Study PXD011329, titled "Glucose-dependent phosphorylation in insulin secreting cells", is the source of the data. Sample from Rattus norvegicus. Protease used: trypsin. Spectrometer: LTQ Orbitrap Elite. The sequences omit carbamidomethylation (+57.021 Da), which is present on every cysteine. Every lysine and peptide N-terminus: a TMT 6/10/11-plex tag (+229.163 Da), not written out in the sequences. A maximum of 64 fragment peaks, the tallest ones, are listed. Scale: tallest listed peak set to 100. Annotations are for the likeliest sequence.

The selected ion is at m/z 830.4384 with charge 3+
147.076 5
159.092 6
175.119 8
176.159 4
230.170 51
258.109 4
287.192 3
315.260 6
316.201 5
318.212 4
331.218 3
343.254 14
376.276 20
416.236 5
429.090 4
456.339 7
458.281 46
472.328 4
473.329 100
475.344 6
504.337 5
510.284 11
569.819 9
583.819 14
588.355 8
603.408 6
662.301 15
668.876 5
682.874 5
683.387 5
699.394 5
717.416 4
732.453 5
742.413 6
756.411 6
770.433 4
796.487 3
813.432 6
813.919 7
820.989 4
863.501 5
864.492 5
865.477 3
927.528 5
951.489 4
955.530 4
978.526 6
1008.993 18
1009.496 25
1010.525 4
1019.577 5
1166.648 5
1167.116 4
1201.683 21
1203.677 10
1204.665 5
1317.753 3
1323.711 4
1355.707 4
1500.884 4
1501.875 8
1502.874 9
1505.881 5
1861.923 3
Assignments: y1 = 376.28, y2 = 473.33, y3 = 588.36, y6 = 978.53, b1 = 287.19, b2 = 416.24, b4 = 662.30, b5 = 1019.58, b5^2 = 510.28, b6 = 1166.65, b6^2 = 583.82, b8^2 = 682.87, b9^2 = 756.41, b10^2 = 813.43, b12^2 = 951.49, b13^2 = 1008.99, y4-18 = 699.39, int(DKFP) = 717.42, tag ion = 230.17, b13^2 isotope = 1009.50
Top candidate: GEMDKFPTFNFEDPK (secure)
Modifications: only the fixed ones
Formula: C106[13C]12H176N21[15N]3O32S
Monoisotopic mass: 2488.2917 Da
Error: +0.7 ppm
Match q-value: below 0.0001
Protein match: ATP synthase peripheral stalk subunit F6, mitochondrial (Atp5pf, P21571)
Location: 85-99
Neutral mass: 2488.293 Da